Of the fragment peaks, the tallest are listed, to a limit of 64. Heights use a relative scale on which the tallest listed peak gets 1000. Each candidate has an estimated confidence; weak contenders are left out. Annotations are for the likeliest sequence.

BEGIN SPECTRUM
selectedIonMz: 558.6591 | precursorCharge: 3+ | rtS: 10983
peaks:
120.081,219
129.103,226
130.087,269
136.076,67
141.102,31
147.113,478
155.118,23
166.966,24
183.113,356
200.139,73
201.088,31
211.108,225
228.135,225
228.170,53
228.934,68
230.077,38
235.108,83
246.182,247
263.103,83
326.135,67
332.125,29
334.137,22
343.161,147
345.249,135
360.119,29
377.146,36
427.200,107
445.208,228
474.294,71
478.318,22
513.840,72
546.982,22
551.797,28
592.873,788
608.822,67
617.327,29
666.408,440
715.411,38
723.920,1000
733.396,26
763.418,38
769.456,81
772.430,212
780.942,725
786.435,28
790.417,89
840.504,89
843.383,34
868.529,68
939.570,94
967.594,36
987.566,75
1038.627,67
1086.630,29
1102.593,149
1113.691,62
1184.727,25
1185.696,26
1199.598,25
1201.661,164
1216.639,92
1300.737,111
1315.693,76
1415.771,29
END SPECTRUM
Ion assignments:
147.11: y(1)+ +K
246.18: y(2)+ +V
345.25: y(3)+ +V
474.29: y(4)+ +E
478.32: y(8)++
513.84: y(9)++ +A
1113.69: y(10)+ +S
1184.73: y(11)+ +A
592.87: y(11)++
666.41: y(12)++ +F
723.92: y(13)++ +D
780.94: y(14)++ +N
228.14: b(2)+ +LN
343.16: b(3)+ +D
129.10: y(1)-H2O+
130.09: y(1)-NH3+
228.17: y(2)-H2O+
715.41: y(13)-NH3++
772.43: y(14)-NH3++
211.11: b(2)-NH3+
326.14: b(3)-NH3+
200.14: a(2)+
230.08: internal ND
235.11: internal DF-CO
263.10: internal DF
377.15: internal NDF
120.08: Imm-F
Call: LNDFASAVRILEVVK, near certain
Chemical formula: C76H128N20O22; Theoretical neutral mass: 1672.9512 Da; Intensity explained: 70%; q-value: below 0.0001; Protein: Cytochrome c oxidase subunit 5A, mitochondrial (Cox5a, P12787); Location: 95-109; Neutral mass: 1672.955 Da; Order not fixed by the main ion series: V8-L11

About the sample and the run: Species of origin: Mus musculus. Conditions of this sample: material: primary hepatocytes; genotype: liver-specific Cluh knockout. Protein digestion was performed with trypsin. Recorded with HCD fragmentation (instrument: Q Exactive).